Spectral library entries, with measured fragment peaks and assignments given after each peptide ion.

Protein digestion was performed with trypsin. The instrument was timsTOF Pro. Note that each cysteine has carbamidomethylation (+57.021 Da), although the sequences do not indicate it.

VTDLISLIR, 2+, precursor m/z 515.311
253.1614 5
271.1739 6 y2-NH3
271.1818 3
283.0670 5
296.1919 4
302.1653 8
316.1447 8 b3
332.1677 5
342.1997 4 internal DLI
363.1095 4
384.2547 4 y3-NH3
396.7148 8
398.7094 4
401.2839 3 y3
411.2315 2
415.7369 5
420.7740 5
429.2263 5 b4
439.7120 4
443.2447 4 internal TDLI
443.3051 6
472.2780 3
472.6040 1
488.3170 51 y4
494.3276 2
494.5298 1
510.2143 5
524.2976 3 b5-H2O
582.2439 4
583.3838 4 y5-H2O
584.3589 4
586.3851 3
593.3704 4
601.3977 92 y5
601.4214 1
608.3616 2
627.5735 4
629.3370 4 b6
638.3287 4
654.3799 4
669.4620 1
696.4600 6
714.4818 58 y6
715.4701 3
724.4197 1 b7-H2O
750.4834 3
754.4741 5
813.4872 5
816.0142 8
829.1674 3
829.5052 100 y7
886.5374 3
894.5489 3
912.5377 7 y8-H2O
930.5523 66 y8
934.4936 3
940.5452 3
1073.5238 4
How sure: 99%